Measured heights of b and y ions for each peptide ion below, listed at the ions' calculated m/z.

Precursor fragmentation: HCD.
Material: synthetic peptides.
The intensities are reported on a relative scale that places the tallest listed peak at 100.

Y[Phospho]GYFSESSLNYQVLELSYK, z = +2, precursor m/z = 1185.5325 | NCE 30
* 147.113   14 (y1)
* 301.058   48 (b2)
* 310.176   31 (y2)
* 397.208   76 (y3)
* 464.122   100 (b3)
* 510.292   71 (y4)
* 639.335   85 (y5)
* 752.419   84 (y6)
* 851.487   52 (y7)
* 979.546   47 (y8)
* 1142.609   50 (y9)
* 1256.652   68 (y10)
* 1369.736   15 (y11)
* 1456.768   35 (y12)
* 1543.800   38 (y13)
* 1672.843   17 (y14)
* 1759.875   16 (y15)

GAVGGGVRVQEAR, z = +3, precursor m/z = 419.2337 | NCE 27
* 129.066   3 (b2)
* 175.119   2 (y1)
* 228.134   2 (b3)
* 246.156   7 (y2)
* 457.762   2 (y8++)
* 486.273   16 (y9++)
* 514.783   100 (y10++)
* 564.318   23 (y11++)

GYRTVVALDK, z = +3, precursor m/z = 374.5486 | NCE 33
* 147.113   57 (y1)
* 189.100   2 (b3++)
* 221.092   3 (b2)
* 223.634   2 (y4++)
* 239.624   2 (b4++)
* 262.140   100 (y2)
* 289.158   1 (b5++)
* 375.224   43 (y3)
* 377.193   23 (b3)
* 446.261   74 (y4)
* 478.241   35 (b4)
* 488.267   1 (b9++)
* 545.329   24 (y5)
* 577.309   54 (b5)
* 676.378   7 (b6)
* 747.415   2 (b7)